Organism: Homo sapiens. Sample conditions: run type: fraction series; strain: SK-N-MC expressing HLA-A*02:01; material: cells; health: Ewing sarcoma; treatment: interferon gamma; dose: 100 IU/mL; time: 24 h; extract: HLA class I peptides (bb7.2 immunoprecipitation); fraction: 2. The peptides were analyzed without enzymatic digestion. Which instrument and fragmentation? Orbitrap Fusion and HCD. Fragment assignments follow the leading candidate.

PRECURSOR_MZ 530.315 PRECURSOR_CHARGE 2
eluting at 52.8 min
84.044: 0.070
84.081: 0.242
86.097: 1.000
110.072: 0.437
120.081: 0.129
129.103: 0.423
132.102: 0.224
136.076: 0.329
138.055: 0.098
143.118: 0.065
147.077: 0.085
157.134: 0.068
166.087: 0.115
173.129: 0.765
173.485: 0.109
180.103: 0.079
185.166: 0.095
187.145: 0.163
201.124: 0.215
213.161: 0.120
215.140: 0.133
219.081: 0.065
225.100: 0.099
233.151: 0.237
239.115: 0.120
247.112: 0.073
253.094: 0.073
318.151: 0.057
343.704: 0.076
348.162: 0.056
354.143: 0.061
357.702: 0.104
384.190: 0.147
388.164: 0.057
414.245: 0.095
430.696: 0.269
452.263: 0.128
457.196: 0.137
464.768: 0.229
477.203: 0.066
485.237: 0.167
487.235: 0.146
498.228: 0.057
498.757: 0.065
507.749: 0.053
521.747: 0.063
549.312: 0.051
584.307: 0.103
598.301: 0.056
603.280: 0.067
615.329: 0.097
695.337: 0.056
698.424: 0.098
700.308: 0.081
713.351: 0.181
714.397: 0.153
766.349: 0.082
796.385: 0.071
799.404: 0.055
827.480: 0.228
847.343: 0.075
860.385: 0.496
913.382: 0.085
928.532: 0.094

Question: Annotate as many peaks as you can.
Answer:
132.102: y1 +I
233.151: y2 +T
452.263: b4
615.329: b5 +Y
714.397: b6 +V
357.702: b6(2+)
827.480: b7 +L
414.245: b7(2+)
928.532: b8 +T
464.768: b8(2+)
215.140: y2-18
598.301: b5-17
388.164: internal SHY
487.235: internal VSHY
84.081: immonium K-17
86.097: immonium L/I
110.072: immonium H
136.076: immonium Y

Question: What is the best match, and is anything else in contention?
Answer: KVSHYVLTI [98%]

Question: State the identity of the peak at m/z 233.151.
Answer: The peak at m/z 233.151 comes from y2, that is, the last 2 residues (TI), charge 1+.